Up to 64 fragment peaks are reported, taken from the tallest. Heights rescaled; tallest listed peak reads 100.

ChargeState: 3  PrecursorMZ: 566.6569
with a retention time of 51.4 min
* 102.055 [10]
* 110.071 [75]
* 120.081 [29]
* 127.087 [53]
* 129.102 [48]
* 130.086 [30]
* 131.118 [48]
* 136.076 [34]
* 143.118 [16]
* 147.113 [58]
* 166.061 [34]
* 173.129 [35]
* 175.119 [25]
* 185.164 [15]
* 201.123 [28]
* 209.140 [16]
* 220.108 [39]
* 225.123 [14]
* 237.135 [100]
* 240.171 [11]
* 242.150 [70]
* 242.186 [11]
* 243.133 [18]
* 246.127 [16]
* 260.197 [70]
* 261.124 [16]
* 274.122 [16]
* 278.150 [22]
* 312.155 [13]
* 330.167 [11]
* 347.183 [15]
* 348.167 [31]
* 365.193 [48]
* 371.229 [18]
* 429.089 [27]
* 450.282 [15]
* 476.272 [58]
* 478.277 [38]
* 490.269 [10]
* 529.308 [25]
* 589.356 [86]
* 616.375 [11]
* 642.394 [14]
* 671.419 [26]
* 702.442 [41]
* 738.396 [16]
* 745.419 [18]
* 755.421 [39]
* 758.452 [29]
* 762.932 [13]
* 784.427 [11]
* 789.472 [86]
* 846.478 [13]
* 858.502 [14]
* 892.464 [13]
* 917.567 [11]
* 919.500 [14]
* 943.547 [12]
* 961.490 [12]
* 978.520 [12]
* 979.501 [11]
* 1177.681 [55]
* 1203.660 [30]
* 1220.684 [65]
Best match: IQVHPYK[+43.0058]SILSELK
Chance of being right: 95%
Modifications: carbamylation on K7
Elemental formula: C78H128N20O22
Calculated mass: 1696.9512 Da
Intensity explained: 64%
Measured neutral mass: 1696.949 Da
Identified fragments:
ion	m/z
E immonium	102.06
H immonium	110.07
y1-H2O	129.10
y1-NH3	130.09
Y immonium	136.08
y1	147.11
int. SI-CO	173.13
int. SI	201.12
int. VH-CO	209.14
b2-NH3	225.12
int. VH	237.14
b2	242.15
y2-H2O	242.19
int. EL	243.13
y2	260.20
int. PY	261.12
int. LSE-H2O	312.16
int. LSE	330.17
int. QVH	365.19
y3-H2O	371.23
a4	450.28
y4	476.27
b4	478.28
y5	589.36
y6	702.44
b6	738.40
y13-NH3++	784.43
y7	789.47
b7-NH3	892.46
y8-NH3	943.55
b8-H2O	978.52
b8-NH3	979.50
y10-NH3	1203.66
y10	1220.68

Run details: The sample comes from Homo sapiens. Experimental condition: clinical group: histologically normal; time: adult; material: CD4+ T cells; extract: SDS-PAGE gel protein fractionation; method: gel fractionation, LTQ Orbitrap Velos; fraction: 31. Digested with trypsin. Fragmentation = HCD.